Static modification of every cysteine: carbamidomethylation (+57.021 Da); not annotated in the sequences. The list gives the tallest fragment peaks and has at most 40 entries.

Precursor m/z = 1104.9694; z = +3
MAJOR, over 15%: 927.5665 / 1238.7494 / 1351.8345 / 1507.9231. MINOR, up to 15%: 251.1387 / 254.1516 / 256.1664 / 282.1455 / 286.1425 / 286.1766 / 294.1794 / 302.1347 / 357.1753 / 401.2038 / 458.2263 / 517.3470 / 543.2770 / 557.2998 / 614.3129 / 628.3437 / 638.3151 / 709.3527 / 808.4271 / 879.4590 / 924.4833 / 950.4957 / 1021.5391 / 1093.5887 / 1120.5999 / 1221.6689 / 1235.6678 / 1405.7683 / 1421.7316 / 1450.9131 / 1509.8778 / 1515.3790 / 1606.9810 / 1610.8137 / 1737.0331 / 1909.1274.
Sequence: ALTPPSQIDAVAAAVTAEVGVIPTLPVVDTLKR, probability 0.90
Formula: C149H254N38O46
Monoisotopic mass: 3311.8704 Da
Matched intensity: 75%
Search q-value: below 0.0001
Measured neutral mass: 3311.886 Da
Fragment matches: internal-VGV 256.1664, internal-PPS 282.1455, internal-DAV 286.1425, b3 286.1766, internal-TAE 302.1347, internal-QID 357.1753, internal-VTAE 401.2038, y4 517.3470, internal-PPSQID 638.3151, y8 927.5665, b11 1093.5887, b13 1235.6678, y11 1238.7494, y12 1351.8345, b15 1405.7683, y13 1450.9131, y14 1507.9231, y15 1606.9810

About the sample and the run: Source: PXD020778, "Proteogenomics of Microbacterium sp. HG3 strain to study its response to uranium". Species: Microbacterium sp. Recorded for this sample: strain: HG3. Protease used: trypsin. Instrument of acquisition: Q Exactive HF.